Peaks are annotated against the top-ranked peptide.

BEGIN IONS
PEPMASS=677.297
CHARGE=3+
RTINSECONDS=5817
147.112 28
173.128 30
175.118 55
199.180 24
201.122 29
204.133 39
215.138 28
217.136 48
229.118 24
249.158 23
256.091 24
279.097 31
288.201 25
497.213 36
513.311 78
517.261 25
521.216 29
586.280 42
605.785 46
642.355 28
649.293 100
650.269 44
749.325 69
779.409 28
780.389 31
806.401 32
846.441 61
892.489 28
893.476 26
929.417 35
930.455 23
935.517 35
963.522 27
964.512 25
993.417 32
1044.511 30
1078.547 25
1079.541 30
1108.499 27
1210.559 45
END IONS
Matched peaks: 147.112 [y1 +K] | 204.133 [y2 +G] | 521.216 [y5 +DSD] | 749.325 [y7 +VE] | 993.417 [y9 +PM(+15.99)] | 497.213 [y9^2] | 279.097 [b2 +YD] | 929.417 [y9-CH4SO]
Proposed sequence: YDATMVEINPM(+15.99)VEDSDGK (strong, 90%)
Modified residues: oxidation on M11; Molecular formula: C84H132N20O34S2; Calculated mass: 2028.8656 Da; From protein: Succinate--CoA ligase [ADP-forming] subunit beta, mitochondrial (Sucla2, Q9Z2I9); Protein positions: 250-267; Species: Mus musculus; Measured neutral mass: 2028.869 Da; Order not shown by the fragments: Y1-D2, A3-N9, P10-M11, V12-E13, D14-D16

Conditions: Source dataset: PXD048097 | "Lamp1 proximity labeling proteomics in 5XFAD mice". The sample analysed here came from Mus musculus. Recorded for this sample: treatment: proximity labeling with Lamp1 bait. The proteins had been digested by trypsin. Precursors were fragmented using HCD; instrument: Q Exactive.